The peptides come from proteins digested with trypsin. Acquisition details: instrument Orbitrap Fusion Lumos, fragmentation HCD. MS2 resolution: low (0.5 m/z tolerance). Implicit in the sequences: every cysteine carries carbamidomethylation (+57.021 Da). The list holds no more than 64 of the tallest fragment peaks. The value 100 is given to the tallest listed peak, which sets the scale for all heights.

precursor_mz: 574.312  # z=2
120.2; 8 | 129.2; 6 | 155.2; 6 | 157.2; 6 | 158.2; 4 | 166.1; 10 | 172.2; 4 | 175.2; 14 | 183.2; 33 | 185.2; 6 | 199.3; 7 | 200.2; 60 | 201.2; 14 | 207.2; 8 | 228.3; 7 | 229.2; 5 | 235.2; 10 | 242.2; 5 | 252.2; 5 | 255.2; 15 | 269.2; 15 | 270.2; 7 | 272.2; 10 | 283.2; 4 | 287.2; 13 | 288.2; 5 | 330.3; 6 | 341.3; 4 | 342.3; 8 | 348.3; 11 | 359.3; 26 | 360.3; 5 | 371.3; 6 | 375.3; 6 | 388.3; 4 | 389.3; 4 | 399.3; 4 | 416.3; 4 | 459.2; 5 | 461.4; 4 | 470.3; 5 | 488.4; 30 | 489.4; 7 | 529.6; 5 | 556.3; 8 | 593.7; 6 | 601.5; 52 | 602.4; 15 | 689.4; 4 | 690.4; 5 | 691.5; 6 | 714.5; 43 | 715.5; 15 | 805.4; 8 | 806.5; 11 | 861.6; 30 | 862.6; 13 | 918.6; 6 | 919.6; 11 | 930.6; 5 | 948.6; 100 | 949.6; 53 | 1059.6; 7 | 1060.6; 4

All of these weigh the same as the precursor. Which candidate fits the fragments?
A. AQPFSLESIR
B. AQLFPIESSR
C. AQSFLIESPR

AQSFLIESPR (C).

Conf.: 99%
Peak labels: immonium F at 120.2, y1-H2O at 157.2, a2 at 172.2, y1 at 175.2, b2-NH3 at 183.2, b2 at 200.2, y2-NH3 at 255.2, b3-H2O at 269.2, y2 at 272.2, b3 at 287.2, y3-H2O at 341.3, y3-NH3 at 342.3, y3 at 359.3, y3 13C at 360.3, b4-H2O at 416.3, y4-H2O at 470.3, y4 at 488.4, y4 13C at 489.4, y5 at 601.5, y5 13C at 602.4, y6 at 714.5, y6 13C at 715.5, y7 at 861.6, y7 13C at 862.6, y8-H2O at 930.6, y8 at 948.6, y8 13C at 949.6, y9-NH3 at 1059.6, y9-NH3 13C at 1060.6